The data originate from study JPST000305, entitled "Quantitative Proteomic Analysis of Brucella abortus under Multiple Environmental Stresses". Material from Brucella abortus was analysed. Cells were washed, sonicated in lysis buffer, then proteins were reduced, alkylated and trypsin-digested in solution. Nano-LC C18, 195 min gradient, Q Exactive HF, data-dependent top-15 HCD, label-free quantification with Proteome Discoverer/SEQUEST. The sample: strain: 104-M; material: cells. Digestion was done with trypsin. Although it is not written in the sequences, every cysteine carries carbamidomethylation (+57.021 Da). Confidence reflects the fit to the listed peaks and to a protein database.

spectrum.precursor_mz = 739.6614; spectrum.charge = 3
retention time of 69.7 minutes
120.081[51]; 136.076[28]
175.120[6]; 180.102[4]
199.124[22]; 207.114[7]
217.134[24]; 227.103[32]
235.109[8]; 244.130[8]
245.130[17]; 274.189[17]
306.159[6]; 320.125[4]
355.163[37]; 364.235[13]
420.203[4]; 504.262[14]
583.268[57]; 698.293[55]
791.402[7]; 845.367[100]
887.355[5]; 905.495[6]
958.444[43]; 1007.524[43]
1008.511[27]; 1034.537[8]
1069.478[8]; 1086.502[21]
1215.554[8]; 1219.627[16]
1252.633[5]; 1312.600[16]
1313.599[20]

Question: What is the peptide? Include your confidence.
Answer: FSYSSMTTPEQLFDYNMR, 99%

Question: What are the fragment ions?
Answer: 175.120 [y1] | 306.159 [y2] | 420.203 [y3] | 583.268 [y4] | 698.293 [y5] | 845.367 [y6] | 958.444 [y7] | 1086.502 [y8] | 1215.554 [y9] | 1312.600 [y10] | 235.109 [b2] | 1069.478 [y8-NH3] | 887.355 [b8-H2O] | 207.114 [a2] | 227.103 [int. PE] | 355.163 [int. PEQ] | 120.081 [immonium F] | 136.076 [immonium Y] | 1313.599 [y10 iso1]

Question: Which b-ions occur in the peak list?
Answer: b2.

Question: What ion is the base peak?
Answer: The signal at m/z 845.367 is annotated y6: the last 6 residues (FDYNMR), charge 1+.